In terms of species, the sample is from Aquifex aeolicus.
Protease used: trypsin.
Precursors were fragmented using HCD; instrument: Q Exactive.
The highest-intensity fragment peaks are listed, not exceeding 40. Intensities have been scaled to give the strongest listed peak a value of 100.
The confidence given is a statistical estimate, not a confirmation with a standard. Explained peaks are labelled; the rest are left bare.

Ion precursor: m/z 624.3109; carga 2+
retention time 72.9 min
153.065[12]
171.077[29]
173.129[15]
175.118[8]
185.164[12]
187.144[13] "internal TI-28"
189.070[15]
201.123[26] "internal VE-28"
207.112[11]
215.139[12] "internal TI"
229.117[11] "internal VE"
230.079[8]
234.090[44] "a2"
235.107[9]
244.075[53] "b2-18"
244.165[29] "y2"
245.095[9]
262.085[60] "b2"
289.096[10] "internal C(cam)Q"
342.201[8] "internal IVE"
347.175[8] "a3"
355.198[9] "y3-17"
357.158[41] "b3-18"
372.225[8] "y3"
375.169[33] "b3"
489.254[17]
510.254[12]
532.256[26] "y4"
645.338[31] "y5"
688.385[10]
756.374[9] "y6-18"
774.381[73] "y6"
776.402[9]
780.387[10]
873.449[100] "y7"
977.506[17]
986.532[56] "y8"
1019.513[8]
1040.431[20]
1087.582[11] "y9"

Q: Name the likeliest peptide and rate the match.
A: C(cam)TIVEIC(cam)QPK
How sure: very strong, 99%

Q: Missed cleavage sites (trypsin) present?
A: None.